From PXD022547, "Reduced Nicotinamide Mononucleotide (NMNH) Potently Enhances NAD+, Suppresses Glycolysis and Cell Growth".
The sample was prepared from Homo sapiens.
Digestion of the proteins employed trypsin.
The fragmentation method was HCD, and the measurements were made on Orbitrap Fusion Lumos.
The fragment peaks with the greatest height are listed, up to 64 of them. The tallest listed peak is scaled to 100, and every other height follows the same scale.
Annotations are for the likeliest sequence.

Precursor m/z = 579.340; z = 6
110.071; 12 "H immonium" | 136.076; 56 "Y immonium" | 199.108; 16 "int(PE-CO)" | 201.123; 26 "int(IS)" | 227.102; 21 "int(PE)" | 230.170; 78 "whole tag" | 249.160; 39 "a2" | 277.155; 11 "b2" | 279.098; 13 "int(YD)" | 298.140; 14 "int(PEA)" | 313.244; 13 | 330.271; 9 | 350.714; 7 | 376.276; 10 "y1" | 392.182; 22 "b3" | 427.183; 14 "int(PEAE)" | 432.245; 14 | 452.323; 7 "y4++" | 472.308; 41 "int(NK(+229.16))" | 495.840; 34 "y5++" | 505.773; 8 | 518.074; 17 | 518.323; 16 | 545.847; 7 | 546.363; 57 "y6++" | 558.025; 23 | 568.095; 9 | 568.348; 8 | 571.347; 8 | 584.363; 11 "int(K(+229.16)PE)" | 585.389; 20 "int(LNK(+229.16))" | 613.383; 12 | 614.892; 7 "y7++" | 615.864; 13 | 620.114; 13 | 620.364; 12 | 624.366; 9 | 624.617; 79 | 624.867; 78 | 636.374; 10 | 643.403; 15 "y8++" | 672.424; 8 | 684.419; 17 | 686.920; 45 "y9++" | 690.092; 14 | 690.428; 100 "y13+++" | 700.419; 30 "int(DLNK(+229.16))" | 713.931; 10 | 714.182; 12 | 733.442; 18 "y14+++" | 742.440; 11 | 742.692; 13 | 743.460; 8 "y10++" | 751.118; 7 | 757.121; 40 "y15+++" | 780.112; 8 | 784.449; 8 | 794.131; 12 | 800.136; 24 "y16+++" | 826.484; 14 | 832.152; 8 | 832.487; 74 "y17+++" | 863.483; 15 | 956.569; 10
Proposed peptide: IYDLNK(+229.16)PEAEPK(+229.16)EISGHTSGIK(+229.16)K(+229.16) - near certain
Formula: C145[13C]16H264N34[15N]4O45
Protein's organism: Homo sapiens
Measured neutral mass: 3469.996 Da
Residues the ladder does not order: I1-Y2, L4-K6, P11-E13, G20-K22